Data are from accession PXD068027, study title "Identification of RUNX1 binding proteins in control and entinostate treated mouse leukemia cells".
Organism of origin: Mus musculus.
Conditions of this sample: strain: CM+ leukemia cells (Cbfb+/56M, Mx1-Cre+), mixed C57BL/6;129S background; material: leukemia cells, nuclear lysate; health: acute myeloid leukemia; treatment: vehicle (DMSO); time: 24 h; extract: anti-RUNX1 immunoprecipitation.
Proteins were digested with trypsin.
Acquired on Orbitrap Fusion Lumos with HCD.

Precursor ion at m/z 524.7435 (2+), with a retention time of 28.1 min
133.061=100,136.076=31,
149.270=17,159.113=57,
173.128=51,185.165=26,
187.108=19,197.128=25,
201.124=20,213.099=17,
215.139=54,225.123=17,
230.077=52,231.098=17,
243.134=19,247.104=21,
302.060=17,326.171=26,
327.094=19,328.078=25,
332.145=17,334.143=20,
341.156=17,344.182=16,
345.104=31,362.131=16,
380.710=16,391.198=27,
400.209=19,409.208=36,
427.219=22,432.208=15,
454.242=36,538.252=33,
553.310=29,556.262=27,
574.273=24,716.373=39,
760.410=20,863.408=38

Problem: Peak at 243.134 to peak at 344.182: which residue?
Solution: A difference of 101.048 is observed; it matches threonine (T), residue mass 101.048.

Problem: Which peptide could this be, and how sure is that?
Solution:
- ELTTEIDNN [very high]

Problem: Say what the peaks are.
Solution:
ion	m/z
y1+	133.061
a2+	215.139
b2-H2O+	225.123
y2-NH3+	230.077
b2+	243.134
y2+	247.104
b3-H2O+	326.171
int TTE	332.145
b3+	344.182
y3-NH3+	345.104
y3+	362.131
b4-H2O+	427.219
b5-H2O+	556.262
b5+	574.273

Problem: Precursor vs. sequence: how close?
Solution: The calculated value is m/z 524.7433, and the resulting error is +0.4 ppm.

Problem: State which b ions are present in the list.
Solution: b2, b3 and b5.